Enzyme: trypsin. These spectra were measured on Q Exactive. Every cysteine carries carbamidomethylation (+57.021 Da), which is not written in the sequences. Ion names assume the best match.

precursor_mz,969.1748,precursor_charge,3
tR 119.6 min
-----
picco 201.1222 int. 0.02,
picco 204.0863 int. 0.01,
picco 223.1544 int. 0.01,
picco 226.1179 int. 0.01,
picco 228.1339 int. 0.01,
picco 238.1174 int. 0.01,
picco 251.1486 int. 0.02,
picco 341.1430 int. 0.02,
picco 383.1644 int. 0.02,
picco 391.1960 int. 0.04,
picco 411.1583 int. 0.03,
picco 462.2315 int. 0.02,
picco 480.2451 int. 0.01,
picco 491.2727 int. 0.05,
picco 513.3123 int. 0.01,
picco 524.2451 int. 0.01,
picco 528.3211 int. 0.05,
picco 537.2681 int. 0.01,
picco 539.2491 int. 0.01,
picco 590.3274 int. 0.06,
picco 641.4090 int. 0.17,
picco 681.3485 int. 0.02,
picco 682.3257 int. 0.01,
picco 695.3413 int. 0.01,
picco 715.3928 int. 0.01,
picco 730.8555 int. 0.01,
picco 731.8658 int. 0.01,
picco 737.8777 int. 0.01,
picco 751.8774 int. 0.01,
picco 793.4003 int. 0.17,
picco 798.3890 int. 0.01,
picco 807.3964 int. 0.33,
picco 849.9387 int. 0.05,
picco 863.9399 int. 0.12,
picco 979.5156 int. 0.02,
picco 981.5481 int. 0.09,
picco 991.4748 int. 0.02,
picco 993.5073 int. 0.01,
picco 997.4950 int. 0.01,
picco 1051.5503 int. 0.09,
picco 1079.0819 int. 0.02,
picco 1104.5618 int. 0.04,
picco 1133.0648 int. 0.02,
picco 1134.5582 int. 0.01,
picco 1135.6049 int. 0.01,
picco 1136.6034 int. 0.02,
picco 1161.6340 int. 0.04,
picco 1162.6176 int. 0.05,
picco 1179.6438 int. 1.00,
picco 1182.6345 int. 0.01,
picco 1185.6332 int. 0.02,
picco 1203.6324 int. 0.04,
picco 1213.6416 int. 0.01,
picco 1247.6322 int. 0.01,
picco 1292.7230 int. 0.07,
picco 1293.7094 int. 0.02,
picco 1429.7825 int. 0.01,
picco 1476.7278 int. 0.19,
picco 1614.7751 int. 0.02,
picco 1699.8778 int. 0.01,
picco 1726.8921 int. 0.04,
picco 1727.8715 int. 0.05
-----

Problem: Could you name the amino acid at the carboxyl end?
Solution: Lysine [K].

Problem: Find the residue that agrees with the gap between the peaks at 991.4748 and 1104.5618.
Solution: Delta = 113.0870; match: leucine or isoleucine (L/I) (residue mass 113.0841).

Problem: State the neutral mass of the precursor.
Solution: 2904.503 Da [(m/z − 1.00728) × 3].

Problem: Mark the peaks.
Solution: 528.3211 y4; 641.4090 y5 +L; 981.5481 y8 +PQD; 491.2727 y8^2+; 1179.6438 y10 +PT; 590.3274 y10^2+; 1292.7230 y11 +I; 1429.7825 y12 +H; 715.3928 y12^2+; 1079.0819 y19^2+; 1136.6034 y20^2+ +D; 1213.6416 y22^2+ +GP; 480.2451 b5; 537.2681 b6 +G; 991.4748 b10; 1104.5618 b11 +L; 1203.6324 b12 +V; 681.3485 b14^2+ +TG; 1476.7278 b15 +D; 807.3964 b16^2+ +H; 1726.8921 b17 +I; 863.9399 b17^2+; 1133.0648 b22^2+; 1161.6340 y10-H2O; 1162.6176 y10-NH3; 391.1960 b4-H2O; 462.2315 b5-H2O; 1185.6332 b12-H2O; 798.3890 b16-H2O^2+; 201.1222 VT internal; 223.1544 HI-CO internal; 226.1179 PQ internal; 228.1339 NL internal; 251.1486 HI internal; 341.1430 PQD internal; 411.1583 TGDH internal

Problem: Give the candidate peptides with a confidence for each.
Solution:
- (pyro)-QLPSAGPDKNLVTGDHIPTPQDLPQRK | 0.99

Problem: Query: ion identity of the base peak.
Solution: The peak at m/z 1179.6438 comes from y10, that is, the last 10 residues (PTPQDLPQRK), charge 1+.

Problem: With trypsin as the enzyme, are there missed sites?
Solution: 2, located after K9 and R26.